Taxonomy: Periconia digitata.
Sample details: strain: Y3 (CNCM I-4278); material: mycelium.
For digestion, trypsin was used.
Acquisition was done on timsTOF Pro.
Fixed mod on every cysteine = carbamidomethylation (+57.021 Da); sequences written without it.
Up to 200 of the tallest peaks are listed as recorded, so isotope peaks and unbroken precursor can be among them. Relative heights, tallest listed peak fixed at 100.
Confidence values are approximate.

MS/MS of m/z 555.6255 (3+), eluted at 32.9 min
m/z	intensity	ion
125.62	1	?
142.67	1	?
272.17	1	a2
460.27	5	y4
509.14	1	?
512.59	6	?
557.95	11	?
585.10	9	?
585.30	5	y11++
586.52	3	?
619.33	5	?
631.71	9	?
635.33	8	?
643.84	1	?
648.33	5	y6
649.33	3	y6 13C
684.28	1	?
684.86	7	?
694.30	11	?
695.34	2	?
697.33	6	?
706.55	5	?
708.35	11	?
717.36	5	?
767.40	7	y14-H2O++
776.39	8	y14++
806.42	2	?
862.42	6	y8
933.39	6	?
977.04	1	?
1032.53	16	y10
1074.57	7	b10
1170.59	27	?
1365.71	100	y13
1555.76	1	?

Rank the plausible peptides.
LWPVHAVDVGMALEK
Posterior probability: 99%

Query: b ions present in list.
b10.

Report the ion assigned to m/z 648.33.
The m/z 648.33 peak is y6, meaning the last 6 residues (GMALEK), charge 1+.

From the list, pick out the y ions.
y4, y6, y8, y10, y11, y13 and y14.